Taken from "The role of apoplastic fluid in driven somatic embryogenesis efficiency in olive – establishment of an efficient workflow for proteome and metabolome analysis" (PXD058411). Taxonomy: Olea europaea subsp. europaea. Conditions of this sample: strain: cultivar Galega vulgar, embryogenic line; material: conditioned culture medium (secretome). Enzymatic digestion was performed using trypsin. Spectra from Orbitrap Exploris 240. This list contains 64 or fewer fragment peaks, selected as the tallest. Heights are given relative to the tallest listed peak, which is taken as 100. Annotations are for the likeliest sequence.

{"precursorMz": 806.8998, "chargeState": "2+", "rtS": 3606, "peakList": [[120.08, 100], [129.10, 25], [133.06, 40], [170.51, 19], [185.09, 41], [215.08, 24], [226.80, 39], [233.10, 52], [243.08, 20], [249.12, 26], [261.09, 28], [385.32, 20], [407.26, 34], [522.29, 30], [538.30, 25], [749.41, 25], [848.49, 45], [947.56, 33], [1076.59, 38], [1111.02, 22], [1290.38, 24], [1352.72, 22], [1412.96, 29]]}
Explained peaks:
ion	m/z
immonium F	120.08
y1-H2O	129.10
a2	233.10
b2-H2O	243.08
b2	261.09
y3	407.26
y4	522.29
y6	749.41
y7	848.49
y8	947.56
y9	1076.59
Proposed peptide: EMEFEVVNIDLFK
Match probability: 99%
Modifications: none; Calculated mass: 1611.7854 Da; Precursor mass error: -0.2 ppm; Cleavages seen: 7 of 12; Protein match: glutathione transferase (OLEA9_A103647, A0A8S0T655)